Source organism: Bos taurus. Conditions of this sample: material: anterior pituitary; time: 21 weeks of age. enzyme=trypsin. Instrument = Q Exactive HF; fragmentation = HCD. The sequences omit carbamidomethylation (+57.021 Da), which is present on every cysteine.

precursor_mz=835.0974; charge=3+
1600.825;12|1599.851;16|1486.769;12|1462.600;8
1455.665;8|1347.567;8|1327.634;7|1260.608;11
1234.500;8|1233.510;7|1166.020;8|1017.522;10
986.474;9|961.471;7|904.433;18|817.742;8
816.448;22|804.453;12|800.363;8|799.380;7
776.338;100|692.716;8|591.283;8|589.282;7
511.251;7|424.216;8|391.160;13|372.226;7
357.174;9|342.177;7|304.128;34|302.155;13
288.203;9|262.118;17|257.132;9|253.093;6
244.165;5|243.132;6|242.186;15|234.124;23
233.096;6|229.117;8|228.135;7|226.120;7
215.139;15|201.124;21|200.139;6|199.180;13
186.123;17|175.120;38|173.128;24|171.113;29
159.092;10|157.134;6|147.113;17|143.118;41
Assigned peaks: 175.120 y1 +R, 776.338 y6, 904.433 y7 +K, 1017.522 y8 +L, 262.118 b2 +NF, 391.160 b3 +E, 1260.608 b10, 1486.769 b12 +LL, 1599.851 b13 +L, 234.124 a2, 159.092 immonium W
Top hit: NFEWVAERVELLLKPESQCR (highly likely)
Modified residues: only the fixed ones; Molecular formula: C111H175N31O33S; Monoisotopic mass: 2502.2689 Da; Error: +0.6 ppm; Cleavages seen: 7 of 19; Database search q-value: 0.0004; Protein match: Phosphoribosylaminoimidazole carboxylase (PAICS, F1MN04); Residues whose order the peaks leave open: N1-F2, W4-E10, P15-C19